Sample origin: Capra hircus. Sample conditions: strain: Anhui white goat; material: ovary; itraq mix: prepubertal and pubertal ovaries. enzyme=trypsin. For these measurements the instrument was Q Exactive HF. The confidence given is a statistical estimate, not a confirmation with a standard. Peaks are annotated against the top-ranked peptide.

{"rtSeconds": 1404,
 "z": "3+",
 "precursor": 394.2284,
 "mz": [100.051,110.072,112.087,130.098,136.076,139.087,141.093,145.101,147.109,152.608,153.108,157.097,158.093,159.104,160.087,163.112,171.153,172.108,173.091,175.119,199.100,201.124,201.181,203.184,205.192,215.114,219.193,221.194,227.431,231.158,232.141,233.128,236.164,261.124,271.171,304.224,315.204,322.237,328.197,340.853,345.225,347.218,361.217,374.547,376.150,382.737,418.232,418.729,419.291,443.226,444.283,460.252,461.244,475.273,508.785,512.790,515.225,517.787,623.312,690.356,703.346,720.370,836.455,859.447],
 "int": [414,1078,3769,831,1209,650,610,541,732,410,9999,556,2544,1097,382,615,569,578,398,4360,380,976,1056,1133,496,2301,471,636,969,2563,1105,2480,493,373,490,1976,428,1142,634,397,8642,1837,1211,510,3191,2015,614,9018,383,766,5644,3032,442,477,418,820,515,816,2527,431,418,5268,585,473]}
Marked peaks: y(1) +R (175.119), y(2) +G (232.141), y(3) +I (345.225), y(4) +D (460.252), y(5) +Y (623.312), y(6) +P (720.370), b(1)^2 +[iTRAQ8plex]-R (231.158), b(3)^2 +PY (361.217), b(4) +D (836.455), b(4)^2 (418.729), b(5)^2 +I (475.273), y(1)-NH3 (158.093), y(2)-NH3 (215.114), y(3)-NH3 (328.197), y(4)-NH3 (443.226), y(6)-NH3 (703.346), b(2)-NH3^2 (271.171), int(PY-CO) (233.128), int(PY) (261.124), int(PYD) (376.150), imm(R-NH3) (112.087), imm(Y) (136.076)
Leading candidate: [iTRAQ8plex]-RPYDIGR - confident, 99%
PTMs: an iTRAQ 8-plex tag on the N-terminus | Precursor mass error: -2.8 ppm | Matched intensity: 56% | Bonds covered: 6 of 6 | Order not shown by the fragments: none